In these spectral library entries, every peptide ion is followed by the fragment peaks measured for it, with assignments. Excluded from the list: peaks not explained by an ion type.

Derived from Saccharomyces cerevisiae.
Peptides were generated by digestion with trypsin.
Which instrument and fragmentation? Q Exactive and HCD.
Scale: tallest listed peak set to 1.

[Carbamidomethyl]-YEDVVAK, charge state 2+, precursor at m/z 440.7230
72.081 <0.39> [V immonium] 84.045 <0.04> [E-18 immonium] 84.081 <0.21> [K-17 immonium] 102.055 <0.03> [E immonium] 129.102 <0.27> [y1-18] 130.086 <0.14> [y1-17]
136.075 <0.79> [Y immonium] 143.117 <0.04> [internal VA-28] 147.112 <0.25> [y1] 171.112 <0.02> [internal VA] 187.107 <0.04> [internal DV-28] 193.096 <1.00> [a1]
199.144 <0.01> [internal VV] 200.139 <0.04> [y2-18] 201.122 <0.06> [y2-17] 215.102 <0.07> [internal DV] 217.080 <0.01> [internal ED-28] 218.149 <0.24> [y2]
245.076 <0.04> [internal ED] 314.170 <0.07> [internal DVV] 317.217 <0.09> [y3] 322.139 <0.12> [a2] 344.145 <0.07> [internal EDV] 350.133 <0.03> [b2]
385.206 <0.01> [internal DVVA] 416.285 <0.08> [y4] 443.212 <0.01> [internal EDVV] 465.160 <0.09> [b3] 531.312 <0.20> [y5] 564.227 <0.04> [b4]
642.343 <0.04> [y6-18] 660.354 <0.13> [y6]
Match probability: 0.90

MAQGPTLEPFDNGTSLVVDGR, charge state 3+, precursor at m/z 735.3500
175.089 <0.06> [a2] 175.118 <0.32> [y1] 201.123 <0.07> [internal SL] 217.133 <0.09> [internal PF-28] 232.139 <1.00> [y2] 243.133 <0.09> [internal LE]
245.127 <0.14> [internal PF] 331.142 <0.15> [b3] 347.169 <0.17> [y3] 360.156 <0.17> [internal PFD] 446.233 <0.54> [y4] 531.220 <0.16> [internal PFDNG]
545.304 <1.00> [y5] 658.384 <0.18> [y6] 745.417 <0.75> [y7] 828.402 <0.12> [b8] 846.469 <0.34> [y8] 903.487 <0.29> [y9]
1132.552 <0.39> [y11]
Match probability: 0.90